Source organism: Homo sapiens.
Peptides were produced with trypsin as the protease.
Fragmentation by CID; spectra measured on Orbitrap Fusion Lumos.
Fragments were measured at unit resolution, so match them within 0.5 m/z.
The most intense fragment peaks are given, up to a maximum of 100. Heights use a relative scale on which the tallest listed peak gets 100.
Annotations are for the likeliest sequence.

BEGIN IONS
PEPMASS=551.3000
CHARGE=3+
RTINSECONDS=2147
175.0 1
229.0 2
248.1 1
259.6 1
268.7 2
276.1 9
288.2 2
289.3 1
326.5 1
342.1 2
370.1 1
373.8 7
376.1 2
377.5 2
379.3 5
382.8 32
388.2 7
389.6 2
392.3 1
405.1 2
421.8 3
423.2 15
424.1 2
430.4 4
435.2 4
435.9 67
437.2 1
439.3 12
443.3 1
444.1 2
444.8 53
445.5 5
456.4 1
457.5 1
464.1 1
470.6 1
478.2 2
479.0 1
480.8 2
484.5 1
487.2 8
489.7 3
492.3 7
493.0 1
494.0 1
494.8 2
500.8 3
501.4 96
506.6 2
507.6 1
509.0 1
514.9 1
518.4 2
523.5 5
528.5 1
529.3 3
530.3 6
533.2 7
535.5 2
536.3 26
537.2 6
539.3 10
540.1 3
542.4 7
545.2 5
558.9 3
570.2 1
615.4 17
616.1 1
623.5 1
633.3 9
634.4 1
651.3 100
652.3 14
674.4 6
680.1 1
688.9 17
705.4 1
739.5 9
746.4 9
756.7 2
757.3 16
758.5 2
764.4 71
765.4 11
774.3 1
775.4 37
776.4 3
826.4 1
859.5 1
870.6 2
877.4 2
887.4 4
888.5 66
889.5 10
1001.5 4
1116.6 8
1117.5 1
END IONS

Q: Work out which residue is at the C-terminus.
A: Residue: arginine (R).

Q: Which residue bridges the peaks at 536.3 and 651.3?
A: Difference 115.0, in line with aspartate (D) (residue mass 115.0).

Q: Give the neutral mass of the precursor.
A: 1650.878 Da; that is (m/z − 1.00728) times 3.

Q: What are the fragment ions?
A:
- 276.1: y2+
- 423.2: y3+
- 536.3: y4+
- 651.3: y5+
- 764.4: y6+
- 382.8: y6++
- 877.4: y7+
- 439.3: y7++
- 489.7: y8++
- 674.4: b4+
- 775.4: b5+
- 888.5: b6+
- 444.8: b6++
- 1001.5: b7+
- 501.4: b7++
- 1116.6: b8+
- 558.9: b8++
- 615.4: b9++
- 688.9: b10++
- 739.5: b11++
- 405.1: y3-H2O+
- 633.3: y5-H2O+
- 746.4: y6-H2O+
- 373.8: y6-H2O++
- 480.8: y8-H2O++
- 757.3: b5-H2O+
- 435.9: b6-H2O++
- 492.3: b7-H2O++
- 424.1: y3+ isotope
- 537.2: y4+ isotope
- 634.4: y5-H2O+ isotope
- 652.3: y5+ isotope
- 758.5: b5-H2O+ isotope
- 765.4: y6+ isotope
- 776.4: b5+ isotope
- 889.5: b6+ isotope
- 1117.5: b8+ isotope

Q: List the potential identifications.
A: (+229.16)-LSDETLIDIM(+15.99)TR
Estimated confidence: 0.99